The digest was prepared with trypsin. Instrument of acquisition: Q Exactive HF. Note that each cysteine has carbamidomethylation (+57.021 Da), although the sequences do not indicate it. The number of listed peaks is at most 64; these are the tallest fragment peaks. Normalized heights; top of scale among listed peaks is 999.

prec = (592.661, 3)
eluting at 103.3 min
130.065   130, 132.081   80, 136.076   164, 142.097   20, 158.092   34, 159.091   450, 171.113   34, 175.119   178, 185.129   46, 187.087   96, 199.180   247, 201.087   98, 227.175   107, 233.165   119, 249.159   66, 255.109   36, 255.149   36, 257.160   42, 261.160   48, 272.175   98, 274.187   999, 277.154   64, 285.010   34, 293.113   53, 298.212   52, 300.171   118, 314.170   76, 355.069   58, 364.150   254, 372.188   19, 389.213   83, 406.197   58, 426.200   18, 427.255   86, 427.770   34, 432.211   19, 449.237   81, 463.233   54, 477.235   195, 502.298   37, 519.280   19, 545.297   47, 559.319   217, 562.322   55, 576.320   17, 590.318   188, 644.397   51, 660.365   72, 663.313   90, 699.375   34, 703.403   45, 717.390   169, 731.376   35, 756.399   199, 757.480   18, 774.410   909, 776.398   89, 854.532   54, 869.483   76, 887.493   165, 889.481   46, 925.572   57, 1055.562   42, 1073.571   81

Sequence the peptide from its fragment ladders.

In neutral form, the 3+ precursor at m/z 592.661 has a mass of 1774.961 Da.

y ions read from the C-terminal end; the starting point is water plus a proton (19.018):
y1 175.119: +156.101 = R
y2 274.187: +99.068 = V
y3 389.213: +115.026 = D
y4 502.298: +113.085 = L/I
y5 559.319: +57.021 = G
y6 660.365: +101.046 = T
y7 717.390: +57.025 = G
y8 774.410: +57.020 = G
y9 887.493: +113.083 = L/I
y10 1073.571: +186.078 = W
Mass difference, last y ion to MH+: 702.40 = unidentified residues

b series, N-terminal residue first, counted from a proton (1.007):
b2 227.175: +226.168 = possibly L/I + L/I
b3 298.212: +71.037 = A
b4 427.255: +129.043 = E
b5 590.318: +163.063 = Y
b6 703.403: +113.085 = L/I
b7 889.481: +186.078 = W

Result: <gap 226.168>AEYLWLGGTGLDVR, incomplete where a mass is shown. I and L are not distinguished.

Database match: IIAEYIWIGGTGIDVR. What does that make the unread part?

- II: calculated 226.168, observed 226.168
Peptide mass: 1774.962 Da (calculated).

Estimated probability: 0.99
Labelled peaks:
136.076	Imm-Y
158.092	y1-NH3
159.091	Imm-W
171.113	IG internal
175.119	y1
185.129	IA internal
199.180	a2
201.087	AE internal
227.175	b2
249.159	YI-CO internal
257.160	y2-NH3
272.175	IW-CO internal
274.187	y2
277.154	YI internal
293.113	EY internal
298.212	b3
300.171	IW internal
314.170	IAE internal
364.150	AEY internal
372.188	y3-NH3
389.213	y3
406.197	EYI internal
427.255	b4
463.233	YIW internal
477.235	IAEY internal
502.298	y4
559.319	y5
562.322	a5
576.320	YIWI internal
590.318	b5
660.365	y6
699.375	y7-H2O
703.403	b6
717.390	y7
731.376	y13-NH3^2
756.399	y8-H2O
774.410	y8
869.483	y9-H2O
887.493	y9
889.481	b7
1055.562	y10-H2O
1073.571	y10